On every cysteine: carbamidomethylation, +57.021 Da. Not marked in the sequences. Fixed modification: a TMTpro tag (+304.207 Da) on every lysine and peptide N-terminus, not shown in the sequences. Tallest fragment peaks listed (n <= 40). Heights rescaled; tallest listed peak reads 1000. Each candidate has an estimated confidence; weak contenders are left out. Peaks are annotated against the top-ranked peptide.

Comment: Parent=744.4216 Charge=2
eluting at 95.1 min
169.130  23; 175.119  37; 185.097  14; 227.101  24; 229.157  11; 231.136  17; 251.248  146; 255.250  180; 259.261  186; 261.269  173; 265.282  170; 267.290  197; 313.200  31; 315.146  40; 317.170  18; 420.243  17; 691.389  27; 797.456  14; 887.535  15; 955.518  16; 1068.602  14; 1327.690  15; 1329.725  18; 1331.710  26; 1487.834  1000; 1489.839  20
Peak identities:
175.119,y1 +R
797.456,y7
955.518,y9 +AS
1068.602,y10 +L
420.243,b1 +D
691.389,b4 +LAS
1487.834,precursor
Candidate sequences: {"DLASPVSPELR": "90%"}
Mass error: -2.0 ppm
Share of listed intensity explained: 46%
Cleavages seen: 4 of 10
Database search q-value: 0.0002
Neutral mass: 1486.829 Da
Residues the ladder does not order: A3-S4, P5-L10

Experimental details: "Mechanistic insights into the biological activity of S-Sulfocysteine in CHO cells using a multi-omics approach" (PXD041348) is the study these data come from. The sample analysed here came from Cricetulus griseus. The sample: run type: fraction series; strain: CHO-K1 GS; material: cells; extract: tryptic peptides, high pH reversed-phase fraction; fraction: fraction 2. Proteolysis: trypsin. Spectra from timsTOF Pro.